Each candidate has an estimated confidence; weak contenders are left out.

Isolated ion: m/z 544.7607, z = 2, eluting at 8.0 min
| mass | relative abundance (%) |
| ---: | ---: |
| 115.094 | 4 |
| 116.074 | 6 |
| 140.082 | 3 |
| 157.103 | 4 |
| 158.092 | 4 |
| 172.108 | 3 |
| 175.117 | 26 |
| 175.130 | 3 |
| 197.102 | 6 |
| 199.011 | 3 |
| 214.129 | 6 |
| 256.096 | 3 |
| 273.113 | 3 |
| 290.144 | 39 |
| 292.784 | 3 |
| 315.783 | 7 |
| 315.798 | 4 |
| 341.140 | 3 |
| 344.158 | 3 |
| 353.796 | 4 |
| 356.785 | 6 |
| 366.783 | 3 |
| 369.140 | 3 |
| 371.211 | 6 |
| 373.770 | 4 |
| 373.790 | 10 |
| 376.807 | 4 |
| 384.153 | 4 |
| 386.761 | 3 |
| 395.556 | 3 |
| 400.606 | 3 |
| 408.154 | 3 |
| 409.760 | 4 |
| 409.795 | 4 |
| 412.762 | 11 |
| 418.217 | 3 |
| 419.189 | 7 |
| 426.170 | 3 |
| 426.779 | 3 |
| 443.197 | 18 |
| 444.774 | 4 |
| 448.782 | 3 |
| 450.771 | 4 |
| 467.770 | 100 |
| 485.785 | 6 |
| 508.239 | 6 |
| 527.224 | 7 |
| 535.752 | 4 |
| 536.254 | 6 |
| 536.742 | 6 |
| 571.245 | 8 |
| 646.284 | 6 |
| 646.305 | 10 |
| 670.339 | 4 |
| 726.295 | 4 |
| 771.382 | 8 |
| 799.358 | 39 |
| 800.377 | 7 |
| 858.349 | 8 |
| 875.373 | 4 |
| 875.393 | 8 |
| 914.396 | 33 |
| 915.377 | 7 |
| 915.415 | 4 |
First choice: GRNDQVEDR (confidence 0.98)
PTMs: none
Theoretical neutral mass: 1087.5006 Da
Precursor mass error: +5.7 ppm
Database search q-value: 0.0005
Measured neutral mass: 1087.507 Da
Order taken from the database: G1-R2, N3-D4
Peak labels:
290.14 → y2
799.36 → b7
914.40 → b8
175.12 → y1
443.20 → b4
646.31 → y5
571.25 → b5
858.35 → y7-NH3
875.39 → y7
419.19 → y3
197.10 → b2-NH3
214.13 → b2
536.25 → prec-NH3 2+
158.09 → y1-NH3
535.75 → prec-H2O 2+
670.34 → b6
273.11 → y2-NH3
426.17 → b4-NH3

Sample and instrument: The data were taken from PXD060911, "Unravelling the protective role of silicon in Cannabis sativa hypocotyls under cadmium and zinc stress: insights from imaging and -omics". Species of origin: Cannabis sativa. Experimental condition: material: hypocotyl; treatment: cadmium + silicon. The proteins were cleaved with trypsin. Note that the data were acquired on TripleTOF 6600 with CID fragmentation.